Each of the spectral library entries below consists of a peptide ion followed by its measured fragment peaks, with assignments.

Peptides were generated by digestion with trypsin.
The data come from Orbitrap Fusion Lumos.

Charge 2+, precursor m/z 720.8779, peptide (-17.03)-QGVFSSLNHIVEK
110.071  0.041 (H immonium)
120.081  1.000 (F immonium)
129.102  0.132 (y1-H2O)
130.086  0.098 (y1-NH3)
147.113  0.191 (y1)
178.190  0.025
207.112  0.064 (int(FS-CO))
217.097  0.078 (int(FS-H2O))
226.081  0.058
235.107  0.070 (int(FS))
240.134  0.154 (a3)
244.075  0.023
252.108  0.037 (int(NH))
258.144  0.188 (y2-H2O)
268.128  0.056 (b3)
276.155  0.181 (y2)
365.192  0.119 (int(LNH))
375.223  0.190 (y3)
387.202  0.186 (a4)
415.197  0.207 (b4)
452.223  0.075 (int(SLNH))
464.263  0.036 (int(NHIV))
478.275  0.023 (int(LNHI))
479.266  0.025
484.218  0.057 (b5-H2O)
488.306  0.120 (y4)
502.230  0.108 (b5)
511.262  0.032
537.313  0.031
539.254  0.092
553.239  0.049
565.310  0.088
571.249  0.054 (b6-H2O)
577.346  0.034
624.348  0.030
625.365  0.148 (y5)
652.342  0.133
664.377  0.069
684.338  0.034 (b7-H2O)
686.326  0.025
706.386  0.028
739.407  0.210 (y6)
751.406  0.087
793.424  0.039
799.418  0.039
852.492  0.165 (y7)
880.456  0.080
898.477  0.047
909.455  0.045
921.514  0.052 (y8-H2O)
922.498  0.046 (y8-NH3)
925.451  0.071 (a9)
939.524  0.470 (y8)
953.445  0.247 (b9)
1009.533  0.049 (y9-NH3)
1026.555  0.695 (y9)
1038.536  0.044 (a10)
1066.530  0.177 (b10)
1155.603  0.026 (y10-H2O)
1165.597  0.139 (b11)
1173.620  0.189
1173.631  0.065 (y10)
1294.640  0.061 (b12)
1422.735  0.048
Assignment confidence: 99%

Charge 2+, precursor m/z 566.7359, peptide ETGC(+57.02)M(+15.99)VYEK
102.054  0.101 (a1)
120.080  0.444
129.102  0.591 (y1-H2O)
130.086  0.332 (y1-NH3)
133.043  0.351 (C(cam) immonium)
136.075  0.227 (Y immonium)
140.070  0.233
147.112  0.815 (y1)
158.080  0.144
181.096  0.101
185.092  0.304
186.123  0.131
195.076  0.193
203.102  0.160 (a2)
204.080  0.136
209.091  0.198
213.086  0.159 (b2-H2O)
218.149  0.290
230.150  0.137
232.073  0.147
240.134  0.113
248.160  0.285
258.144  0.342 (y2-H2O)
262.116  0.359
276.154  0.372 (y2)
278.113  0.136
283.142  0.230
305.181  0.976
319.139  0.181
321.155  0.127
322.155  0.215
339.128  0.129
349.150  0.378
369.122  0.959
374.183  0.104
375.163  0.248
384.186  0.133
402.191  0.120
419.223  0.283
420.186  0.307
422.163  0.115
423.179  0.111 (y6^2)
430.136  0.135 (b4-H2O)
439.217  0.715 (y3)
486.164  0.234
501.734  0.109
531.256  0.331
538.283  0.264 (y4)
545.302  1.000
548.282  0.439
549.270  0.738
577.172  0.156 (b5-H2O)
621.323  0.133 (y5-CH4SO)
656.332  0.258
674.347  0.739
685.317  0.333 (y5)
728.398  0.324
745.380  0.504
756.424  0.103
820.361  0.120
821.371  0.327
838.377  0.412 (y7-CH4SO)
902.375  0.416 (y7)
905.404  0.233
Assignment confidence: 99%

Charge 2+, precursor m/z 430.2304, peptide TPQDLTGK
101.071  0.085 (Q immonium)
101.077  0.021
102.054  0.024
110.071  0.173
115.086  0.045
120.081  0.215
127.086  0.021
129.102  0.315 (y1-H2O)
130.086  0.221 (y1-NH3)
136.075  0.042
147.113  0.245 (y1)
153.102  0.051
157.133  0.092
171.113  0.161 (a2)
175.118  0.035
177.102  0.024
178.191  0.028
181.096  0.026 (b2-H2O)
186.123  0.068 (y2-H2O)
197.127  0.031
198.124  0.042 (int(PQ-CO))
199.108  0.065 (b2)
204.134  0.231 (y2)
221.127  0.054
226.118  0.103 (int(PQ))
234.144  0.026
244.092  0.053 (int(QD))
246.182  0.027
258.145  0.026 (y5-H2O^2)
267.108  0.027
305.181  0.193 (y3)
322.174  0.040 (y6-H2O^2)
330.163  0.021 (int(DLT))
341.145  0.120 (int(PQD))
357.175  0.033 (int(QDL))
360.224  0.024
412.161  0.053
418.267  0.109 (y4)
423.186  0.052
426.234  0.030
441.199  0.028
442.196  0.063 (b4)
454.225  0.058
460.249  0.031
513.238  0.041
514.239  0.081
520.238  0.025
533.292  0.301 (y5)
537.264  0.022 (b5-H2O)
555.276  0.038 (b5)
585.305  0.021
612.315  0.050
613.324  0.099
626.304  0.022
633.320  0.106
643.340  0.078 (y6-H2O)
644.326  0.266 (y6-NH3)
661.350  0.351 (y6)
674.358  0.039
702.363  0.023
723.362  0.021
741.377  0.153 (y7-NH3)
758.403  1.000 (y7)
787.448  0.129
Assignment confidence: 99%